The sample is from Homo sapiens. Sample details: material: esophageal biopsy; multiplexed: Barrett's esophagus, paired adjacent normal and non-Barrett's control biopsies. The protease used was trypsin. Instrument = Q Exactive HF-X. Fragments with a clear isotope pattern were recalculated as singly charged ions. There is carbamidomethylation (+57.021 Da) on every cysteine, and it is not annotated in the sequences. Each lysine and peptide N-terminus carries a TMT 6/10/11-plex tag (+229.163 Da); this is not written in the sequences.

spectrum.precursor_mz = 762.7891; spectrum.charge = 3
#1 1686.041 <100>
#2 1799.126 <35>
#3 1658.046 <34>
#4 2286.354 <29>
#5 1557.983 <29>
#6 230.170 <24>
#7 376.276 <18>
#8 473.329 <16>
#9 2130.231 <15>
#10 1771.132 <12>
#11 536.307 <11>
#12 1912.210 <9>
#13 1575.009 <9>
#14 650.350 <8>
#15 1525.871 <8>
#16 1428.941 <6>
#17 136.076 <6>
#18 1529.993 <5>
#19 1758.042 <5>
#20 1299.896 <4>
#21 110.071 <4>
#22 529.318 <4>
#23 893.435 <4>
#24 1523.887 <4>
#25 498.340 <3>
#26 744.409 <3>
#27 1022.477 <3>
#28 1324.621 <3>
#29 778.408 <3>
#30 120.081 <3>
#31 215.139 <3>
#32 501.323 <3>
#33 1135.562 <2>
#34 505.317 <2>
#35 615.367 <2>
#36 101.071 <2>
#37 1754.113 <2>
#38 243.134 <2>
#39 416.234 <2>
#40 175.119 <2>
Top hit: EGLPTEEIKNVLEK
Match confidence: 0.90
Mods: only the fixed ones
Chemical formula: C94[13C]12H179N20[15N]3O31
Monoisotopic mass: 2285.3451 Da
Mass error: +0.2 ppm
Cleavages seen: 4 of 13
Organism: Homo sapiens
Observed mass: 2285.345 Da
Annotated peaks: 376.276 y1 +K, 505.317 y2 +E, 1758.042 y11, 416.234 b2 +EG, 529.318 b3 +L, 501.323 a3, 2286.354 precursor, 230.170 tag ion